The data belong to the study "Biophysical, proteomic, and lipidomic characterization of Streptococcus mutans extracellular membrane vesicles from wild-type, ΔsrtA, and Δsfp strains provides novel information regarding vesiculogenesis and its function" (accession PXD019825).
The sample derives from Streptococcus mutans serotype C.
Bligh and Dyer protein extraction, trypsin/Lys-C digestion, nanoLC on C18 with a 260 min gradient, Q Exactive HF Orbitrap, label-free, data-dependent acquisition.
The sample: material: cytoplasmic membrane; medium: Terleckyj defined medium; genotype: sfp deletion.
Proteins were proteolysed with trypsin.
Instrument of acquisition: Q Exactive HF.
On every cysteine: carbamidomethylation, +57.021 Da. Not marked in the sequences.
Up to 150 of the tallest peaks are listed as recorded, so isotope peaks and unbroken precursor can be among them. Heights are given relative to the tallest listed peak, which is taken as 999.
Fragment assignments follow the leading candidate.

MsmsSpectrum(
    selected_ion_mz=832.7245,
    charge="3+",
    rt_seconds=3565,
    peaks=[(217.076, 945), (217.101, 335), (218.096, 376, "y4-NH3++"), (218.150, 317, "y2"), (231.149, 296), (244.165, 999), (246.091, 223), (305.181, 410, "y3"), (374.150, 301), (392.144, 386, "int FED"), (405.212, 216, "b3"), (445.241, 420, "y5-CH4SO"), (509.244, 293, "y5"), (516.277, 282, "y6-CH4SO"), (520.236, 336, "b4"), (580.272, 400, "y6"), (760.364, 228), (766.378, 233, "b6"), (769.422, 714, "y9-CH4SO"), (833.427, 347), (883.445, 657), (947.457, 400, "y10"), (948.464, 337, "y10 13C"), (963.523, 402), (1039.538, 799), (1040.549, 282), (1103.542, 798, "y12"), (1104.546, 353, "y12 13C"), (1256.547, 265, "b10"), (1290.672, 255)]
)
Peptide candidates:
* KFEDFVFNDNHGVNGPVAGM[+15.9949]SAK [0.90]
Modifications: oxidation on M20
Formula: C110H162N30O35S
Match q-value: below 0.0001
Species: Streptococcus mutans
Measured neutral mass: 2495.152 Da
Order taken from the database: K1-E3, F5-V6, F7-N10, G12-V13, N14-V17, G19-M20, A22-K23